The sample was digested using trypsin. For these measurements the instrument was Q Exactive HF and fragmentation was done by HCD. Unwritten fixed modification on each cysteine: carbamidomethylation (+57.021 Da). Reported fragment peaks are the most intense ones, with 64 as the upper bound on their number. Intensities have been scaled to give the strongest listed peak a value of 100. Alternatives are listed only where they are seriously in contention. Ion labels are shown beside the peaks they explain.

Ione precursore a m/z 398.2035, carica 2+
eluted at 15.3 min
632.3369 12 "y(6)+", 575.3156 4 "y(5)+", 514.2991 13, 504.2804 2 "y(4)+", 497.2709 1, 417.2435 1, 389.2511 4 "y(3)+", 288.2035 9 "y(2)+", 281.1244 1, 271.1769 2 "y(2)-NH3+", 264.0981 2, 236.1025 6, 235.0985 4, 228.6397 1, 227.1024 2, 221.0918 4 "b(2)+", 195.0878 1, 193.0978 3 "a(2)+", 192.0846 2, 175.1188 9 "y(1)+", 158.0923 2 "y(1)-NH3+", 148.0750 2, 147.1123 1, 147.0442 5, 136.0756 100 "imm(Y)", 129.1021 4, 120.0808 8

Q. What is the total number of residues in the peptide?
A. 7 amino acid residues.

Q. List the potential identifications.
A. YGADTLR
Match confidence: 99%

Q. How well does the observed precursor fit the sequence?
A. Since the calculated m/z is 398.2034, the error works out to +0.2 ppm.

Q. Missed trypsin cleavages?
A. It has none.

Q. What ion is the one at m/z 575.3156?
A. The m/z 575.3156 peak is y(5)+, meaning the last 5 residues (ADTLR), charge 1+.